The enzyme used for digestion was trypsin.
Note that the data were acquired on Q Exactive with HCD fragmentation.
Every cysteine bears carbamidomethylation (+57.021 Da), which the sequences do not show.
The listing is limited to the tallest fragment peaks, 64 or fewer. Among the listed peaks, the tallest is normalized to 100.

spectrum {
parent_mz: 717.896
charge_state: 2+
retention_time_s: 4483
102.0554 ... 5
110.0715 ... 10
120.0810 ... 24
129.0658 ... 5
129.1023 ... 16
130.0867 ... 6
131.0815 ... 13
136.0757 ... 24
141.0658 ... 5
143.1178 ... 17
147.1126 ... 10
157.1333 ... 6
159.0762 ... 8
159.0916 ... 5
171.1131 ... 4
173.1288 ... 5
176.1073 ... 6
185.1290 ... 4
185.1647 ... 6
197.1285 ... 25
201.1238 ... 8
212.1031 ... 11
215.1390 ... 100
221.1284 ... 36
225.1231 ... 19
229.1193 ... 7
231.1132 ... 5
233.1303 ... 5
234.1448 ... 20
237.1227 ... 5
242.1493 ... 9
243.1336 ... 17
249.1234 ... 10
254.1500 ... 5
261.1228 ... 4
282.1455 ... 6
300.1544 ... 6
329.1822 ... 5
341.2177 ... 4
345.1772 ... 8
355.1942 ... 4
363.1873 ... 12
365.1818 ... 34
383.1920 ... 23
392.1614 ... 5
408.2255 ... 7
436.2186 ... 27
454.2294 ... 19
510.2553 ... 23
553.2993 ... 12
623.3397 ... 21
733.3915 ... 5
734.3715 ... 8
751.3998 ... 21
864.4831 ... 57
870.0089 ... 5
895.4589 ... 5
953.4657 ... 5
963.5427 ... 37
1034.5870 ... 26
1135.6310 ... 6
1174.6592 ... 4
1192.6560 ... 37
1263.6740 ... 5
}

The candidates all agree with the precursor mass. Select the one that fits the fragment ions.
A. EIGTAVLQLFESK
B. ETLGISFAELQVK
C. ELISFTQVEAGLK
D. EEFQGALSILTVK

A

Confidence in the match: secure, 99%
Peak annotations:
147.1126: y1 +K
234.1448: y2 +S
363.1873: y3 +E
510.2553: y4 +F
623.3397: y5 +L
751.3998: y6 +Q
864.4831: y7 +L
963.5427: y8 +V
1034.5870: y9 +A
1135.6310: y10 +T
1192.6560: y11 +G
243.1336: b2 +EI
300.1544: b3 +G
129.1023: y1-18
130.0867: y1-17
345.1772: y3-18
733.3915: y6-18
734.3715: y6-17
225.1231: b2-18
282.1455: b3-18
383.1920: b4-18
454.2294: b5-18
553.2993: b6-18
102.0554: a1
215.1390: a2
131.0815: int. GT-28
141.0658: int. GT-18
143.1178: int. IG-28
159.0762: int. GT
171.1131: int. IG
242.1493: int. LQ
329.1822: int. GTAV
341.2177: int. VLQ
120.0810: Imm-F